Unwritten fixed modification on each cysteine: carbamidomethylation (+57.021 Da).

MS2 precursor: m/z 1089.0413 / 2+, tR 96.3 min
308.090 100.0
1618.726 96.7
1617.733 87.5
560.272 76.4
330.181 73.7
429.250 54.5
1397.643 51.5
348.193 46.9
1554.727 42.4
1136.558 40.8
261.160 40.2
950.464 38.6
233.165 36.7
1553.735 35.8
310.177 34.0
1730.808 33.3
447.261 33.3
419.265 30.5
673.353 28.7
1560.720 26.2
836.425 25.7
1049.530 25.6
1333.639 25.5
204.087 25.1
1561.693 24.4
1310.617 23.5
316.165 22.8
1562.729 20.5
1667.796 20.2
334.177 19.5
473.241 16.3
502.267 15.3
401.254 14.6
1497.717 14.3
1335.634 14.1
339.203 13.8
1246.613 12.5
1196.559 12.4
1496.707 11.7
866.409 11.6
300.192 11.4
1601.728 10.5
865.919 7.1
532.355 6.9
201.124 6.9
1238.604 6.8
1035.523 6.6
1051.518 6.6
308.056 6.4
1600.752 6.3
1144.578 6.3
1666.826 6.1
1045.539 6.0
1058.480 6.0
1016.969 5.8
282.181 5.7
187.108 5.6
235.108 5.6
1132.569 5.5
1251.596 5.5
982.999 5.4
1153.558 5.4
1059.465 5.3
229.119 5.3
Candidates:
#1 IFSVLGYSNM[+15.9949]VNYISYYK (0.99)
Error: +6.0 ppm; Cleavages seen: 15 of 17; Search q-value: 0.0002; From protein: Putative vitellogenin-2 (A0A4D5RG15); Measured neutral mass: 2176.068 Da
Assignments:
308.090 100.0 <?>
1618.726 96.7 <y(13)+ isotope>
1617.733 87.5 <y(13)+>
560.272 76.4 <y(4)+>
330.181 73.7 <b(3)-H2O+>
429.250 54.5 <b(4)-H2O+>
1397.643 51.5 <y(11)+>
348.193 46.9 <b(3)+>
1554.727 42.4 <y(13)-CH4SO+ isotope>
1136.558 40.8 <?>
261.160 40.2 <b(2)+>
950.464 38.6 <y(7)+>
233.165 36.7 <a(2)+>
1553.735 35.8 <y(13)-CH4SO+>
310.177 34.0 <y(2)+>
1730.808 33.3 <y(14)+>
447.261 33.3 <b(4)+>
419.265 30.5 <a(4)+>
673.353 28.7 <y(5)+>
1560.720 26.2 <y(12)+>
836.425 25.7 <y(6)+>
1049.530 25.6 <y(8)+>
1333.639 25.5 <y(11)-CH4SO+>
204.087 25.1 <?>
1561.693 24.4 <?>
1310.617 23.5 <y(10)+>
316.165 22.8 <FSV-H2O internal>
1562.729 20.5 <?>
1667.796 20.2 <?>
334.177 19.5 <FSV internal>
473.241 16.3 <y(3)+>
502.267 15.3 <?>
401.254 14.6 <?>
1497.717 14.3 <y(12)-CH4SO+ isotope>
1335.634 14.1 <?>
339.203 13.8 <?>
1246.613 12.5 <y(10)-CH4SO+>
1196.559 12.4 <y(9)+>
1496.707 11.7 <y(12)-CH4SO+>
866.409 11.6 <?>
300.192 11.4 <SVL internal>
1601.728 10.5 <?>
865.919 7.1 <y(14)++>
532.355 6.9 <?>
201.124 6.9 <IS internal>
1238.604 6.8 <?>
1035.523 6.6 <?>
1051.518 6.6 <?>
308.056 6.4 <?>
1600.752 6.3 <b(14)-NH3+>
1144.578 6.3 <?>
1666.826 6.1 <?>
1045.539 6.0 <?>
1058.480 6.0 <?>
1016.969 5.8 <?>
282.181 5.7 <SVL-H2O internal>
187.108 5.6 <SV internal>
235.108 5.6 <FS internal>
1132.569 5.5 <y(9)-CH4SO+>
1251.596 5.5 <?>
982.999 5.4 <?>
1153.558 5.4 <?>
1059.465 5.3 <?>
229.119 5.3 <?>

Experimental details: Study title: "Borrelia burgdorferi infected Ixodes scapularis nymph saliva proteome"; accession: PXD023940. Sample conditions: organism: Ixodes scapularis; material: saliva. The proteins had been digested by trypsin. MS used: Q Exactive.